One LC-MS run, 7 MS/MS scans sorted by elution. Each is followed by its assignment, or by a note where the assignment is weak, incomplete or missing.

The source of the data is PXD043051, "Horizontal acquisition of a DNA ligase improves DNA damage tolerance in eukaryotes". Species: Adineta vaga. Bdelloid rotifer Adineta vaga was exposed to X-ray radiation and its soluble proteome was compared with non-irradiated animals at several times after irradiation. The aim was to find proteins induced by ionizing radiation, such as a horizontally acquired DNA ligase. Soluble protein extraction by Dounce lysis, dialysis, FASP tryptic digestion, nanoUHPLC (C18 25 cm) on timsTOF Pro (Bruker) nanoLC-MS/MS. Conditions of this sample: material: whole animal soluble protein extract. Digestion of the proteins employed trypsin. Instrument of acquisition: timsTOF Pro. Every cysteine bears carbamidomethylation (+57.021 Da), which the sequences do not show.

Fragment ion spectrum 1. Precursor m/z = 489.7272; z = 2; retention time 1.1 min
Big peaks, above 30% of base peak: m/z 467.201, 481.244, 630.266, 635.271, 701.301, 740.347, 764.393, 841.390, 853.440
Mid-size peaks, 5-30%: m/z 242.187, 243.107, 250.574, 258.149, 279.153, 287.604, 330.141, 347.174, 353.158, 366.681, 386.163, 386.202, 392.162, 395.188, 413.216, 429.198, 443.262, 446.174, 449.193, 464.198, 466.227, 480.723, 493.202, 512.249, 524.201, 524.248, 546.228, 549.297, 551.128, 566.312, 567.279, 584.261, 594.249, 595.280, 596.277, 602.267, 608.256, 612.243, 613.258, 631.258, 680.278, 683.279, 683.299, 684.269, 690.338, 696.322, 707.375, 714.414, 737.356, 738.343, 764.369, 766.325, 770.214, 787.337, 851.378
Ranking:
#1 HTNNYAMK, probability 0.90
Mass error: +1.0 ppm
Order not shown by the fragments: M7-K8
Fragment assignments:
- y6, 740.347
- y7, 841.390
- b3, 353.158
- b4, 467.201
- b5, 630.266
- b6, 701.301
- b4-H2O, 449.193
- b6-NH3, 684.269
- a5, 602.267
- precursor-H2O++, 480.723
- int. TNN, 330.141
- int. TNNY, 493.202

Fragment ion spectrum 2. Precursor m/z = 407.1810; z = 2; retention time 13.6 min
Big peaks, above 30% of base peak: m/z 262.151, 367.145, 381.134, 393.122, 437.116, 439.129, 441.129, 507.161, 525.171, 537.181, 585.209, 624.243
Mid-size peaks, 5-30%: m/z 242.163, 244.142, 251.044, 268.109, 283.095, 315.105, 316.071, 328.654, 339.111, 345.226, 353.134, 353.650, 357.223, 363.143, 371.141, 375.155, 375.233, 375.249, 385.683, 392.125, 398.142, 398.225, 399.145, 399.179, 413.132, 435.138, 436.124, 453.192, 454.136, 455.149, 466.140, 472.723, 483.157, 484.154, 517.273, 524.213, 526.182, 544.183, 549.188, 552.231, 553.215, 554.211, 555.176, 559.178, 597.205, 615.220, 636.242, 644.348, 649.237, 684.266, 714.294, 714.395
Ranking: no confident match

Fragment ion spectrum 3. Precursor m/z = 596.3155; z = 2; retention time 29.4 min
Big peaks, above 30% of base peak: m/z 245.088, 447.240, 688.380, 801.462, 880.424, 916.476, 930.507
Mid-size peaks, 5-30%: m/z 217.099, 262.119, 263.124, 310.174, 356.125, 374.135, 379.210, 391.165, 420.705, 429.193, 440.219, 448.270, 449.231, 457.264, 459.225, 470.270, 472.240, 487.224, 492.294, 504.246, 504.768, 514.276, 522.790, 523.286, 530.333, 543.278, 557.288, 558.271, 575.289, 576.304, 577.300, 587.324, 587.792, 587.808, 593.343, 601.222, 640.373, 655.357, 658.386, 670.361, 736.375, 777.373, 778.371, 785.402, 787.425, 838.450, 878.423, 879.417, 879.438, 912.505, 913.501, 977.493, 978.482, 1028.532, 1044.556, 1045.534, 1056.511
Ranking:
#1 FNELLQHYK, probability 0.98
Mass error: +6.7 ppm
Order not shown by the fragments: Y8-K9
Fragment assignments:
- y2, 310.174
- y3, 447.240
- y4, 575.289
- y5, 688.380
- y6, 801.462
- y7, 930.507
- y8, 1044.556
- b2, 262.119
- b3, 391.165
- b4, 504.246
- y4-H2O, 557.288
- y4-NH3, 558.271
- y7-H2O, 912.505
- b2-NH3, 245.088
- b3-NH3, 374.135
- b4-NH3, 487.224
- precursor-NH3++, 587.792
- int. LQH, 379.210
- int. QHY, 429.193
- int. LLQH, 492.294
- y7-H2O iso1, 913.501

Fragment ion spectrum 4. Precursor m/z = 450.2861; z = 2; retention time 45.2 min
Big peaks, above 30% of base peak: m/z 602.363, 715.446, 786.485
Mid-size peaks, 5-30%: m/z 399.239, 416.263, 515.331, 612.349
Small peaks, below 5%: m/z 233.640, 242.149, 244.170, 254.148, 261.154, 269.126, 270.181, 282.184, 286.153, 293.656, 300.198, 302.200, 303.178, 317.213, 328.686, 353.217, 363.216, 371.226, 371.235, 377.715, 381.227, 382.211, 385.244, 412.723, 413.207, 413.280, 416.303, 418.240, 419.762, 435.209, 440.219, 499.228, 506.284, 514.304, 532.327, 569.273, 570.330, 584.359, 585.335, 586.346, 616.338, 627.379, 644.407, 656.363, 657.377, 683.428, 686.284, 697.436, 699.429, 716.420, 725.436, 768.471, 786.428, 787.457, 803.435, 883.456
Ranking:
#1 LALSVLQR, probability 0.50
#2 IALSVLQR, probability 0.50
Fragment assignments for the leading candidate:
- y2, 303.178
- y3, 416.263
- y4, 515.331
- y5, 602.363
- y6, 715.446
- y7, 786.485
- b4, 385.244
- y2-NH3, 286.153
- y3-NH3, 399.239
- y5-NH3, 585.335
- y6-H2O, 697.436
- y7-H2O, 768.471
- int. LQ, 242.149
- int. LSVL, 413.280

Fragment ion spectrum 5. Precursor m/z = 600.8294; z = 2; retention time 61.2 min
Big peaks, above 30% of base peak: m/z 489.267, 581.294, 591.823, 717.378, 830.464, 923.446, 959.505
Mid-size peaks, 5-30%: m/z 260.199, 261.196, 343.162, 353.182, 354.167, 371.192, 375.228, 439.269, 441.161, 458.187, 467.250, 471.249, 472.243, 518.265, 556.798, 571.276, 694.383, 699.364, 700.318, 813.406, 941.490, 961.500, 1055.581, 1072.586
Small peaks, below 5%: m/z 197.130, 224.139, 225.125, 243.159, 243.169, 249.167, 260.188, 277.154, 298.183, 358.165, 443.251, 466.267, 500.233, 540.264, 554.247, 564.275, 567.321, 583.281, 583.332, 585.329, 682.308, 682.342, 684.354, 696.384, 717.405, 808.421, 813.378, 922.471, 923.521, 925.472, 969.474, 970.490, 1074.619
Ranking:
#1 QLEIDLNDLK, probability 0.98
Mass error: +3.7 ppm
Order not shown by the fragments: D5-L6, L9-K10
Fragment assignments:
- y2, 260.199
- y3, 375.228
- y4, 489.267
- y6, 717.378
- y7, 830.464
- y8, 959.505
- y9, 1072.586
- b3, 371.192
- y2-NH3, 243.169
- y4-NH3, 472.243
- y5-NH3, 585.329
- y6-H2O, 699.364
- y8-H2O, 941.490
- b2-H2O, 224.139
- b2-NH3, 225.125
- b3-H2O, 353.182
- b3-NH3, 354.167
- b4-H2O, 466.267
- b4-NH3, 467.250
- b5-H2O, 581.294
- b6-H2O, 694.383
- b7-H2O, 808.421
- b8-H2O, 923.446
- precursor-H2O++, 591.823
- int. DLN, 343.162
- int. DLND, 458.187
- int. LEID, 471.249

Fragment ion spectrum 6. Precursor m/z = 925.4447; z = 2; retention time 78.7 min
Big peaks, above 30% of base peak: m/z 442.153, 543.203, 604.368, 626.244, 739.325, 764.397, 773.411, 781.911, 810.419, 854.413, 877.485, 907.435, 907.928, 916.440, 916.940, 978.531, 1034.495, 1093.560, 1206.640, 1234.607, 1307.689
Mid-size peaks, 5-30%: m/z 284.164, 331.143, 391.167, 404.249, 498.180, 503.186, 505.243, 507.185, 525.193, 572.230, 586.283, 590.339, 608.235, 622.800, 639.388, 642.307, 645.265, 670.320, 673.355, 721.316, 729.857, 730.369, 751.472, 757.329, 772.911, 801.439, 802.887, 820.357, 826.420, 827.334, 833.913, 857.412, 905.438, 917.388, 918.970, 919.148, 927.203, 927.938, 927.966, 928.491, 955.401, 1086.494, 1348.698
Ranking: unknown

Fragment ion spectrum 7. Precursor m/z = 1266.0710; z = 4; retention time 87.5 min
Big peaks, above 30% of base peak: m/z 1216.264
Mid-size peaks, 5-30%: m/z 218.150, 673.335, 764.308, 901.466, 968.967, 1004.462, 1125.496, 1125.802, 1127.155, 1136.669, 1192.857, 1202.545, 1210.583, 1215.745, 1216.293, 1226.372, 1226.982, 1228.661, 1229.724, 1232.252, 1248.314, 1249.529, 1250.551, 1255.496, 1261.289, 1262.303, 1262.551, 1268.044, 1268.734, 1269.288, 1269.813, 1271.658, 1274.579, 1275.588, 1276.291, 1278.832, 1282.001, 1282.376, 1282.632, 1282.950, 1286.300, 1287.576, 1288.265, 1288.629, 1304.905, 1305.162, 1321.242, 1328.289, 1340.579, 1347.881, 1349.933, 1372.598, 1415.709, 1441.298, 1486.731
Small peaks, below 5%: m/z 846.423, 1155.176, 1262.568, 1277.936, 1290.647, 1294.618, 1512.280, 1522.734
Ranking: none found